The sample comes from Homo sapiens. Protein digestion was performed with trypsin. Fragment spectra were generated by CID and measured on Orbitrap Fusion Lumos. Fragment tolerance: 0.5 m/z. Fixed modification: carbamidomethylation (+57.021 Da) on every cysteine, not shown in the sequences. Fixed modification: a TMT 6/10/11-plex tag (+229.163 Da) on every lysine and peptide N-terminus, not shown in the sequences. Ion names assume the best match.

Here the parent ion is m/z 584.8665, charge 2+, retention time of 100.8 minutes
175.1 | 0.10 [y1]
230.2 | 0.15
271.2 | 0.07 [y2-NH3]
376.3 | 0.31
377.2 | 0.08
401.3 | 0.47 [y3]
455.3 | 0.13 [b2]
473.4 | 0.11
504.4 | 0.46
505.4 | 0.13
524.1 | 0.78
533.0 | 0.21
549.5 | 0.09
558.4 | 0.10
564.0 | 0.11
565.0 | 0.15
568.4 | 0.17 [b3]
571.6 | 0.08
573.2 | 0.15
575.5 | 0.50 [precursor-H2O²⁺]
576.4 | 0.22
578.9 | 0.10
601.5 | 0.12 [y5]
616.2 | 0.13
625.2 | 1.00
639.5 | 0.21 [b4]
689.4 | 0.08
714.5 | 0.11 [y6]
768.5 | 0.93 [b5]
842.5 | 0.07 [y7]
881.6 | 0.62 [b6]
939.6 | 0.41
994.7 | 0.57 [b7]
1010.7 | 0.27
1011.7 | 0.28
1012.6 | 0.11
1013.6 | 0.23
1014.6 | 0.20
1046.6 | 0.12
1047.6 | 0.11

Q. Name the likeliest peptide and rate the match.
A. PQIAEIIR
Conf.: 0.99